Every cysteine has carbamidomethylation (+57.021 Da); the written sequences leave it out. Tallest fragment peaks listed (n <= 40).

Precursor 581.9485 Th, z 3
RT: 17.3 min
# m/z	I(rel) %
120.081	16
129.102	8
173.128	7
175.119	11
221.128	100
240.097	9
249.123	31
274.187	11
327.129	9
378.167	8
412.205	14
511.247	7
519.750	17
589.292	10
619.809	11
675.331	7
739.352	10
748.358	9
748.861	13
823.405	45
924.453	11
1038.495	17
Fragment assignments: [(175.119, "y1"), (274.187, "y2"), (589.292, "y5"), (823.405, "y7"), (412.205, "y7²⁺"), (924.453, "y8"), (1038.495, "y9"), (519.750, "y9²⁺"), (619.809, "y11²⁺"), (748.358, "y13²⁺"), (249.123, "b2"), (378.167, "b3"), (675.331, "y12-NH3²⁺"), (739.352, "y13-H2O²⁺"), (221.128, "a2"), (120.081, "imm(F)"), (748.861, "y13²⁺ isotope")]
Top hit: TFEQSINTPHGEEVR
Confidence: 0.99
Chemical formula: C74H114N22O27
Explained intensity: 89%
Backbone bonds with an ion: 9 of 14
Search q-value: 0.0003
Residues the ladder does not order: T1-F2, S5-I6, P9-H10, G11-E13

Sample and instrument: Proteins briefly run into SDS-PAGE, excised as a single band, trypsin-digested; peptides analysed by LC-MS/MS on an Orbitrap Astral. Experimental condition: material: biological traces on historical clothing; extract: SDS-PAGE single band, trypsin digest. Proteins were cut into peptides with trypsin. The spectra were recorded on Orbitrap Astral.